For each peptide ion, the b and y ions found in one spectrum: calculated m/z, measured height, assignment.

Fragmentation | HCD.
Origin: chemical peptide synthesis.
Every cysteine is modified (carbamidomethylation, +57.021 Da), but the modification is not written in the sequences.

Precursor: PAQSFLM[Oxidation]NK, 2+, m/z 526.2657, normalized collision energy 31
147.113 31 y1
169.097 100 b2
261.156 32 y2
297.156 61 b3
334.675 2 y5^2
384.188 15 b4
408.191 45 y3
521.275 22 y4
531.256 20 b5
644.340 3 b6
668.344 21 y5
755.376 66 y6
791.376 9 b7
883.434 38 y7
905.419 1 b8
954.471 52 y8

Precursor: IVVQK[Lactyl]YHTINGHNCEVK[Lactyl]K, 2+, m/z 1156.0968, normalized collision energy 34
213.160 91 b2
312.228 17 b3
347.229 100 y2
440.287 25 b4
446.297 24 y3
640.403 26 b5
940.525 22 b7
1041.573 16 b8

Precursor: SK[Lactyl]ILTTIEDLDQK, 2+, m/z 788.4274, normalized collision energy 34
147.113 23 y1
275.171 11 y2
288.155 100 b2
374.180 3 y6^2
390.198 12 y3
401.239 38 b3
503.282 10 y4
514.324 3 b4
618.309 12 y5
716.419 3 b6
747.352 13 y6
860.436 10 y7
958.546 2 b8
961.484 14 y8
1062.531 24 y9
1175.615 25 y10
1186.656 6 b10
1288.699 15 y11

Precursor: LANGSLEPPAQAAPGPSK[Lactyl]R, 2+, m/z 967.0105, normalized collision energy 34
175.119 9 y1
185.128 3 b2
356.193 3 b4
559.320 3 y4
624.838 45 y12^2
713.394 35 y6
784.431 7 y7
855.468 9 y8
983.527 6 y9
1151.617 13 y11
1248.670 100 y12
1377.712 14 y13
1490.796 6 y14

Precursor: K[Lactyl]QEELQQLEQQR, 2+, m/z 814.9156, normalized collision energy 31
175.119 88 y1
303.178 25 y2
329.182 100 b2
431.236 42 y3
458.225 40 b3
465.244 1 y7^2
521.786 2 y8^2
535.280 1 b8^2
560.279 51 y4
587.267 25 b4
673.363 44 y5
700.351 12 b5
714.857 1 y11^2
801.421 56 y6
828.410 5 b6
929.480 55 y7
956.468 8 b7
1042.564 52 y8
1069.552 3 b8
1171.607 46 y9
1300.649 79 y10
1326.654 1 b10
1428.708 8 y11

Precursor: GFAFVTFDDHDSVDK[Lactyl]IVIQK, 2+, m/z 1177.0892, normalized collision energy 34
147.113 16 y1
205.097 60 b2
275.171 29 y2
276.134 100 b3
388.255 38 y3
423.203 26 b4
487.324 22 y4
800.524 11 y6
1252.527 10 b11
1553.654 17 b14
1753.770 20 b15
1831.907 9 y15
1866.854 9 b16

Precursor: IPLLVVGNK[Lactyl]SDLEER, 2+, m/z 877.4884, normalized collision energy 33
175.119 12 y1
211.144 58 b2
304.162 12 y2
324.228 74 b3
433.204 3 y3
437.312 22 b4
536.381 14 b5
546.288 17 y4
560.267 1 y9^2
609.802 2 y10^2
635.449 3 b6
661.315 4 y5
748.347 11 y6
820.946 2 y14^2
948.463 10 y7
1062.506 16 y8
1119.528 100 y9
1208.688 1 b11
1218.596 96 y10
1317.664 58 y11
1430.749 28 y12
1543.833 17 y13
1640.885 4 y14

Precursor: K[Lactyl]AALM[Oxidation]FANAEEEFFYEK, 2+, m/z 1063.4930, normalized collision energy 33
147.113 15 y1
272.160 32 b2
276.155 6 y2
343.198 100 b3
439.219 22 y3
456.282 6 b4
568.276 4 b10^2
586.287 20 y4
733.356 11 y5
862.398 6 y6
991.441 15 y7
1120.483 9 y8
1191.520 8 y9
1305.563 18 y10
1376.600 10 y11
1523.669 14 y12

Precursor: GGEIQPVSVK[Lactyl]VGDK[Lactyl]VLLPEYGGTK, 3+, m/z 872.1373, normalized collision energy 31
115.050 8 b2
147.113 5 y1
244.093 36 b3
248.160 2 y2
305.182 4 y3
357.177 18 b4
362.203 8 y4
376.185 10 y7^2
432.727 3 y8^2
485.235 16 b5
489.269 2 y9^2
525.267 23 y5
582.288 2 b6
612.335 1 b12^2
681.357 10 b7
751.362 100 y7
768.389 2 b8
774.419 1 y14^2
819.441 1 b15^2
864.446 41 y8
867.457 7 b9
874.477 1 y15^2
967.528 1 y17^2
977.530 45 y9
1065.588 2 y19^2
1067.573 4 b10
1076.599 11 y10
1129.618 1 y20^2
1166.642 4 b11
1223.663 1 b12
1250.681 1 y22^2
1276.715 1 y11
1338.690 1 b13
1391.742 3 y12
1448.763 11 y13
1538.806 2 b14
1547.832 4 y14
1637.875 1 b15
1747.948 1 y15
1750.958 1 b16

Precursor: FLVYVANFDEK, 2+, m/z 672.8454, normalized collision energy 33
147.113 31 y1
261.160 100 b2
276.155 14 y2
360.228 16 b3
538.251 19 y4
652.294 14 y5
723.331 51 y6
822.399 26 y7
985.463 48 y8
1084.531 31 y9

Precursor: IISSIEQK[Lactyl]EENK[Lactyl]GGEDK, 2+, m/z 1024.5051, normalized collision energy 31
147.113 45 y1
227.175 34 b2
262.140 64 y2
314.207 7 b3
391.182 17 y3
401.239 26 b4
448.204 41 y4
486.274 11 b8^2
505.225 51 y5
514.324 13 b5
643.366 32 b6
767.847 13 y12^2
819.384 5 y7
829.418 12 b14^2
911.421 33 y15^2
948.427 24 y8
1077.469 31 y9
1100.583 9 b9
1277.586 40 y10
1405.644 17 y11
1534.687 100 y12

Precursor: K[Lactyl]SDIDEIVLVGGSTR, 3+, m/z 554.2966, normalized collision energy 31
175.119 81 y1
276.167 38 y2
288.155 2 b2
288.659 2 y6^2
345.201 3 y7^2
380.672 1 b6^2
420.220 20 y4
437.214 5 b7^2
477.242 100 y5
573.312 1 y11^2
576.310 37 y6
592.824 1 b10^2
621.335 3 b11^2
687.367 3 y13^2
689.394 21 y7
693.362 12 b13^2
760.336 21 b6
788.462 5 y8
873.420 23 b7
972.488 26 b8
1085.573 15 b9

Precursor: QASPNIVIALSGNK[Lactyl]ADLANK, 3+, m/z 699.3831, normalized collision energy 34
147.113 100 y1
200.103 12 b2
261.156 28 y2
332.193 11 y3
445.277 17 y4
498.231 12 b5
560.304 17 y5
611.315 32 b6
631.341 21 y6
710.383 44 b7
1002.521 25 y9
1089.553 22 y10
1202.638 8 y11
1273.675 8 y12
1386.759 8 y13

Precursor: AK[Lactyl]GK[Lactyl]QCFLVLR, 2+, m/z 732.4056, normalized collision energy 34
175.119 100 y1
272.160 92 b2
288.203 63 y2
329.182 47 b3
387.271 61 y3
500.355 36 y4
529.298 12 b4
588.808 25 b9^2
596.829 4 y9^2
647.424 42 y5
1176.608 19 b9
1192.651 54 y9